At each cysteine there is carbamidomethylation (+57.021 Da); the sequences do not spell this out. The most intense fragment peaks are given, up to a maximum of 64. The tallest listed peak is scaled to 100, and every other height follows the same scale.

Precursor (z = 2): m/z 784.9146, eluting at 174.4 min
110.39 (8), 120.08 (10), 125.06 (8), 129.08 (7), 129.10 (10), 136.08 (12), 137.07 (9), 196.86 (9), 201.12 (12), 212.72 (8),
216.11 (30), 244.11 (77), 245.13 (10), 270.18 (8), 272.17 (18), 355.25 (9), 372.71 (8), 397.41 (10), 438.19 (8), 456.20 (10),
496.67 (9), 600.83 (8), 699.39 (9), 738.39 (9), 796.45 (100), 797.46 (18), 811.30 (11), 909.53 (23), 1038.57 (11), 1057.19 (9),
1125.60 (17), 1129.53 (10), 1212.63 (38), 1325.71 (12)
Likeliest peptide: GWLSSELPWQLPR (secure)
Modified residues: none
Chemical formula: C74H109N19O19
Monoisotopic mass: 1567.8147 Da
Precursor error: -0.0 ppm
Explained intensity: 61%
Source protein: Rhodanese domain-containing protein (LOC112273511, A0A2K1IV25)
Location: 247-259
Measured neutral mass: 1567.815 Da
Order not shown by the fragments: G1-W2, W9-L11, P12-R13
Peaks accounted for: 201.12 is int. LS, 216.11 is a2, 244.11 is b2, 272.17 is y2, 699.39 is y5, 796.45 is y6, 909.53 is y7, 1038.57 is y8, 1125.60 is y9, 1212.63 is y10, 1325.71 is y11

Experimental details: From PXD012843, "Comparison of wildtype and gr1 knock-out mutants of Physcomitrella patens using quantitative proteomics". The origin of the sample is Physcomitrium patens. Experimental condition: material: protonema; treatment: low light; mixed genotypes: wild type background (plastid roGFP2 sensor line) and gr1 knockout. The proteins were cleaved with trypsin. The spectra come from Q Exactive, and fragmentation was by HCD.